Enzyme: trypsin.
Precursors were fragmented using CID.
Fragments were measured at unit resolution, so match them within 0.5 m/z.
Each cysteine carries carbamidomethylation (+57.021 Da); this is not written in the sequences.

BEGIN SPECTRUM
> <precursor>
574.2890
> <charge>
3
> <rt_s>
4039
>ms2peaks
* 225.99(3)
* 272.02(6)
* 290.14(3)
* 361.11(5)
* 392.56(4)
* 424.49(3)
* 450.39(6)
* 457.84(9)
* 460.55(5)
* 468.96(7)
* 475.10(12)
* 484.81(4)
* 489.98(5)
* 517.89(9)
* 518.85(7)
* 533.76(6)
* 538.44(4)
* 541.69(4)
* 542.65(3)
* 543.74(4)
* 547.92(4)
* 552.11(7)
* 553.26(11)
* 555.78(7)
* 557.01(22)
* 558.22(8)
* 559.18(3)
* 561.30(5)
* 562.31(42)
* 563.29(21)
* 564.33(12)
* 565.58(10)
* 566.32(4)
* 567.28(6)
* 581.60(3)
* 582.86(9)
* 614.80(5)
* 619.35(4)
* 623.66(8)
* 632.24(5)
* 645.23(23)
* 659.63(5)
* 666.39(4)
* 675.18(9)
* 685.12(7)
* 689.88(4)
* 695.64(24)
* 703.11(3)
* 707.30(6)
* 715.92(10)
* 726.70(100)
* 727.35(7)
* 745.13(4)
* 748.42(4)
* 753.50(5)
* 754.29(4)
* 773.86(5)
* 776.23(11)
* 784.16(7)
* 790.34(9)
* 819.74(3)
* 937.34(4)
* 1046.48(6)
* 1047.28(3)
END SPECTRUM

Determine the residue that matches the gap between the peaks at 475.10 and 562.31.
That is a gap of 87.21, so it matches serine (S) (residue mass 87.03).

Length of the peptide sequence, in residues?
Peptide length = 17 residues.

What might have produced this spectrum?
VDTAAVGAVFDISNADR
Confidence in the match: 99%
Close rivals: -

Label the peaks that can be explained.
272.02 (y2-H2O) | 361.11 (y3) | 392.56 (b9++) | 475.10 (y4) | 557.01 (b6) | 562.31 (y5) | 582.86 (y11++) | 632.24 (y12++) | 675.18 (y6) | 685.12 (b8) | 784.16 (b9) | 790.34 (y7) | 937.34 (y8) | 1046.48 (b11) | 1047.28 (b11 M+1)

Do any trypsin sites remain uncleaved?
None were missed.

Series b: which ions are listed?
b6, b8, b9 and b11.

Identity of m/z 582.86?
The peak at m/z 582.86 is y11++: the last 11 residues (GAVFDISNADR), charge 2+.